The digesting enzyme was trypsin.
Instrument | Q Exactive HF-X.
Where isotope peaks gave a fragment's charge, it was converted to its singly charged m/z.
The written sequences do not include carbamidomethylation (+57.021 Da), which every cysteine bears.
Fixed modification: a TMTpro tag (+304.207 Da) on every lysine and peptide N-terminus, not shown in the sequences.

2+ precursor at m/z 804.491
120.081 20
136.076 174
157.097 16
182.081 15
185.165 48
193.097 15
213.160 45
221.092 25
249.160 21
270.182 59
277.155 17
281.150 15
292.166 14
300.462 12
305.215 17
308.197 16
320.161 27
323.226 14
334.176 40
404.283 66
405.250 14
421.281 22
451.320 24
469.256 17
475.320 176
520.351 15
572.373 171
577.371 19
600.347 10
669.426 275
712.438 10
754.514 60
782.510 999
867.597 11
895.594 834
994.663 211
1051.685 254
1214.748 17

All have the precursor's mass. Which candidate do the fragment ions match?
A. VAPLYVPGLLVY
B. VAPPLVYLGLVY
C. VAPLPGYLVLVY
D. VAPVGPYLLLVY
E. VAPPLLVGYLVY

Choice E (VAPPLLVGYLVY). Looking at matched b and y ions, we get 6 for A, 8 for B, 7 for C, 6 for D and 11 for E.

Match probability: 0.99
Fragment matches:
m/z 136.076: imm Y
m/z 157.097: internal VG
m/z 182.081: y(1)
m/z 185.165: internal LV-CO
m/z 193.097: internal GY-CO
m/z 213.160: internal LV
m/z 221.092: internal GY
m/z 249.160: internal YL-CO
m/z 270.182: internal LVG
m/z 277.155: internal YL
m/z 281.150: y(2)
m/z 305.215: intact tag
m/z 308.197: internal PPL
m/z 320.161: internal VGY
m/z 334.176: internal GYL
m/z 404.283: b(1)
m/z 421.281: internal PPLL
m/z 475.320: b(2)
m/z 520.351: internal PPLLV
m/z 572.373: b(3)
m/z 577.371: internal PPLLVG
m/z 669.426: b(4)
m/z 754.514: a(5)
m/z 782.510: b(5)
m/z 867.597: a(6)
m/z 895.594: b(6)
m/z 994.663: b(7)
m/z 1051.685: b(8)
m/z 1214.748: b(9)